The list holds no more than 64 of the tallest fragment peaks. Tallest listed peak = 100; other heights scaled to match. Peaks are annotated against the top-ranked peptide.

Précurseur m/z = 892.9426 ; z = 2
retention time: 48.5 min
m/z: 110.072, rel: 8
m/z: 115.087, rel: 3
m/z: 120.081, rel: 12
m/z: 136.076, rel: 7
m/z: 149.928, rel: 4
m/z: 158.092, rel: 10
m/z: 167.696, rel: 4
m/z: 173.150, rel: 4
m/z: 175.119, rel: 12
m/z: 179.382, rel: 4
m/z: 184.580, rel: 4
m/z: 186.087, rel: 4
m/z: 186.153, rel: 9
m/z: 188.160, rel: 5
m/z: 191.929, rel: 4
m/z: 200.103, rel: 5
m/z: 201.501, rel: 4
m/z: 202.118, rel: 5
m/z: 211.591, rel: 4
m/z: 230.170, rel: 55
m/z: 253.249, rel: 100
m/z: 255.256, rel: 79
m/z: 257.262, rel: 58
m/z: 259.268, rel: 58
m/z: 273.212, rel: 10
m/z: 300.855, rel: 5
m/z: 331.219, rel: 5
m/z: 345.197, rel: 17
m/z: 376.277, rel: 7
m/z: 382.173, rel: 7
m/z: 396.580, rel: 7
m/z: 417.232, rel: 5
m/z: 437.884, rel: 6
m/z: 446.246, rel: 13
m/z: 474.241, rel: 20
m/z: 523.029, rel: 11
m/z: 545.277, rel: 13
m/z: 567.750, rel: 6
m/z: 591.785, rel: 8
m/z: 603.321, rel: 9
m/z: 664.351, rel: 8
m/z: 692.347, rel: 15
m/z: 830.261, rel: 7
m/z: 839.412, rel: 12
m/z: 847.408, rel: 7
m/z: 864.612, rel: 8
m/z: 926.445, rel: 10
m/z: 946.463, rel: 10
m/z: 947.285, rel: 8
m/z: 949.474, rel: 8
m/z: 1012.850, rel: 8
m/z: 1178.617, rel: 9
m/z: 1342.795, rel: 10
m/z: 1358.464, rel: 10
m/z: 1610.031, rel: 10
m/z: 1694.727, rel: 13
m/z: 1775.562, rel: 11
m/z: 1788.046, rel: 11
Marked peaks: 175.119 = y1 +R | 603.321 = y6 | 946.463 = y10 | 345.197 = b1 +[TMT6plex]-D | 474.241 = b2 +E | 545.277 = b3 +A | 692.347 = b4 +F | 839.412 = b5 +F | 926.445 = b6 +S | 158.092 = y1-17 | 446.246 = a2 | 664.351 = a4 | 120.081 = imm. F | 230.170 = tag ion
Candidate peptides:
#1 [TMT6plex]-DEAFFSANAAAQASR, probability 0.99
Precursor mass error: +0.8 ppm
Backbone bonds with an ion: 8 of 14
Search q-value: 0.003

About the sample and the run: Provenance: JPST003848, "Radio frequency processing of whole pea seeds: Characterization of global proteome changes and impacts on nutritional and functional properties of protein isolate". The analysed material came from Lathyrus oleraceus subsp. oleraceus. Enzyme: trypsin. Data acquired on Q Exactive.